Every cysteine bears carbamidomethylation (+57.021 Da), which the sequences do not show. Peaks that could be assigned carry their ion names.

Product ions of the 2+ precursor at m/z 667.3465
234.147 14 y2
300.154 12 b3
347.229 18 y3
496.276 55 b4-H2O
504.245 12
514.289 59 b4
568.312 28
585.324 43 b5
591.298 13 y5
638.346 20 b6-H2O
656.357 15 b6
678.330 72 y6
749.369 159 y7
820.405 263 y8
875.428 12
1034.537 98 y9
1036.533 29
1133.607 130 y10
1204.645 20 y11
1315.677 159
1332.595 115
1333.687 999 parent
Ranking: {"EAVK(+86.04)AASDELSK": "90%"}
Calculated monoisotopic mass: 1332.6773 Da | Error: +0.9 ppm | Matched intensity: 85% | Cleavages seen: 9 of 11 | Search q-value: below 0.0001 | Taxon: Mus musculus | Observed mass: 1332.678 Da | Residues the ladder does not order: D8-E9, S11-K12

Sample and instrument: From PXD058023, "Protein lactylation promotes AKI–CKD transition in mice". This sample is of Mus musculus origin. Conditions of this sample: material: kidney. Proteins were cut into peptides with trypsin. Recorded on timsTOF Pro. Multiply charged fragments may be listed at their singly charged m/z, since the data were charge-deconvoluted.